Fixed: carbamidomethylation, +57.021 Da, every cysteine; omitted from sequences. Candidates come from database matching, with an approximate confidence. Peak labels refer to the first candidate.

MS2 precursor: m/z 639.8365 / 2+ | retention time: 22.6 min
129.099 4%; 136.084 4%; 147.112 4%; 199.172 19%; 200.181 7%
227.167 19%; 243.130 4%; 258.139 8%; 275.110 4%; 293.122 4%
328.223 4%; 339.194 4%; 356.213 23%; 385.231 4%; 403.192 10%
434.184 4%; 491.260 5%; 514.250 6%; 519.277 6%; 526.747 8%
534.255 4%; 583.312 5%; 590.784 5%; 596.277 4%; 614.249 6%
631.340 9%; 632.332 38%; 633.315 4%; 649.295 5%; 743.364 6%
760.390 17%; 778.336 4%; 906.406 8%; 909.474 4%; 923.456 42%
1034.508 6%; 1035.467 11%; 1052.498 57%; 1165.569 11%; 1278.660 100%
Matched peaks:
| m/z | ion |
|---|---|
| 147.112 | y1 +K |
| 632.332 | y5 |
| 760.390 | y6 +Q |
| 923.456 | y7 +Y |
| 1052.498 | y8 +E |
| 526.747 | y8^2 |
| 1165.569 | y9 +L |
| 356.213 | b3 +ILE |
| 519.277 | b4 +Y |
| 258.139 | y2-17 |
| 514.250 | y4-17 |
| 743.364 | y6-17 |
| 1034.508 | y8-18 |
| 1035.467 | y8-17 |
| 328.223 | a3 |
| 1278.660 | parent |
| 243.130 | int LE |
| 534.255 | int LEYQ |
First choice: ILEYQTQQQK, almost certain
Modified residues: none; Precursor mass error: -2.4 ppm; Explained intensity: 72%; Cleavages seen: 6 of 9; Observed mass: 1277.658 Da

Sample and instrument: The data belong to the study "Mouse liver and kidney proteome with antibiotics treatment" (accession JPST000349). Species sampled: Mus musculus. The study asks how dysbiosis (altered gut flora, for example after antibiotic treatment) changes protein levels in mouse liver and kidney, focusing on drug-metabolizing enzymes and transporters relevant to pharmacokinetics. The sample: material: kidney. The protease here was trypsin. Spectra were acquired on TripleTOF 5600.